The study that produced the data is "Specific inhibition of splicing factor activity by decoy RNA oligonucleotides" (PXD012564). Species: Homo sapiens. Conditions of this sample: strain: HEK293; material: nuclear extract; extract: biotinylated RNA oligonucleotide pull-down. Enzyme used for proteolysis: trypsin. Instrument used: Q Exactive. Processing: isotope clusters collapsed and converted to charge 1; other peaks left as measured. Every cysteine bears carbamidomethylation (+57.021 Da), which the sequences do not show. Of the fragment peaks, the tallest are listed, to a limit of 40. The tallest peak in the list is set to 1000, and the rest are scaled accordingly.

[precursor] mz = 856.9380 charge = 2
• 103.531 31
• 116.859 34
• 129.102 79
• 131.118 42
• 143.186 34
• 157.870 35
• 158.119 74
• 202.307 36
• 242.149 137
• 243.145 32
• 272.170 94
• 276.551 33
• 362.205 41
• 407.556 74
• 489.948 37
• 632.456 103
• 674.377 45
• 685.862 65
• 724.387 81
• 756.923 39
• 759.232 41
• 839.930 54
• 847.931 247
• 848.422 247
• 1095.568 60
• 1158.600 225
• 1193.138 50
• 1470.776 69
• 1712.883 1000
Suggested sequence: NQIRPDVRQDESQK, probability 0.60
Marked peaks:
• 103.531 31 <unassigned>
• 116.859 34 <unassigned>
• 129.102 79 <y1-H2O>
• 131.118 42 <unassigned>
• 143.186 34 <unassigned>
• 157.870 35 <unassigned>
• 158.119 74 <unassigned>
• 202.307 36 <unassigned>
• 242.149 137 <unassigned>
• 243.145 32 <unassigned>
• 272.170 94 <unassigned>
• 276.551 33 <unassigned>
• 362.205 41 <y3>
• 407.556 74 <unassigned>
• 489.948 37 <unassigned>
• 632.456 103 <unassigned>
• 674.377 45 <unassigned>
• 685.862 65 <unassigned>
• 724.387 81 <b6>
• 756.923 39 <unassigned>
• 759.232 41 <unassigned>
• 839.930 54 <unassigned>
• 847.931 247 <precursor-H2O^2>
• 848.422 247 <precursor-NH3^2>
• 1095.568 60 <unassigned>
• 1158.600 225 <unassigned>
• 1193.138 50 <unassigned>
• 1470.776 69 <y12>
• 1712.883 1000 <unassigned>